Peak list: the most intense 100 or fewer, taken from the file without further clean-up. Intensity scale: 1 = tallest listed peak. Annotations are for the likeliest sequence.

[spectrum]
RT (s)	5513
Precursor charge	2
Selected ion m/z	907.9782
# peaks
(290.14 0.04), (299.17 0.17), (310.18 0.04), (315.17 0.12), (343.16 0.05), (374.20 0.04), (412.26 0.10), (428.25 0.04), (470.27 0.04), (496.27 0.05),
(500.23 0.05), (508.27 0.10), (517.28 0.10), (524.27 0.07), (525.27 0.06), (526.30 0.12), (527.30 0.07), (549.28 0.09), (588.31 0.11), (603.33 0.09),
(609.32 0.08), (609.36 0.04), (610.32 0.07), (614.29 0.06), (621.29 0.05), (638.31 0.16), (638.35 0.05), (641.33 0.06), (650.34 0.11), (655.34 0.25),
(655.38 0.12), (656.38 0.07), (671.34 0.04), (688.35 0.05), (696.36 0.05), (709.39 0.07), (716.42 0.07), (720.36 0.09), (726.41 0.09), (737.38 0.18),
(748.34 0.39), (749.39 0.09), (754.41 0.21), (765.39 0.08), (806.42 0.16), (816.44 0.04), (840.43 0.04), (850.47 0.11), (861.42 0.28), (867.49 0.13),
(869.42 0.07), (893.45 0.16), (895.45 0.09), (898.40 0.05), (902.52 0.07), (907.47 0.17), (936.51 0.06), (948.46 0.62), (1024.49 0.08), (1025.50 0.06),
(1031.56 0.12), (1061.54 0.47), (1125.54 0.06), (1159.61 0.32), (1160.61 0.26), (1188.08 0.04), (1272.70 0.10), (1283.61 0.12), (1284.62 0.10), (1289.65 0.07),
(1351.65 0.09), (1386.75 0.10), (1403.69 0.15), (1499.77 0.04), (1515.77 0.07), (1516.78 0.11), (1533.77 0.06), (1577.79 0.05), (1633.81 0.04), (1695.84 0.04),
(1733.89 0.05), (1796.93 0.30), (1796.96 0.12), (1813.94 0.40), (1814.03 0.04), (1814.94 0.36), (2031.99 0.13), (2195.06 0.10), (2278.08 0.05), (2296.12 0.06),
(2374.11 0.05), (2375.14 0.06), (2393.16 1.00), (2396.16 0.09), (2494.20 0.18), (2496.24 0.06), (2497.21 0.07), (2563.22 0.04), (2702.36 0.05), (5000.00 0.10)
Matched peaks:
290.14 → y2
299.17 → b3
343.16 → NEV internal
412.26 → b4
517.28 → y4
526.30 → b5
527.30 → b5 iso1
588.31 → y5
638.31 → b6-NH3
655.34 → b6
726.41 → a7
737.38 → b7-NH3
748.34 → y6
754.41 → b7
850.47 → b8-NH3
861.42 → y7
867.49 → b8
936.51 → b9-H2O
948.46 → y8
1061.54 → y9
1289.65 → y11
1403.69 → y12
1499.77 → y13-NH3
1516.78 → y13
1814.94 → p
Candidate sequences: {"ANLLNEVLSLC(+57.02)ANIDR": "99%"}
Mass error: +3.4 ppm
Cleavages seen: 11 of 15
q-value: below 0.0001
Precursor neutral mass: 1813.942 Da
Order not shown by the fragments: A1-L3, N13-I14, D15-R16

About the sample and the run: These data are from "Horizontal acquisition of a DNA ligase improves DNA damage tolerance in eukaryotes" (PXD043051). The sample material stems from Adineta vaga. Recorded for this sample: material: whole animal soluble protein extract. Proteolytic enzyme: trypsin. Run on timsTOF Pro.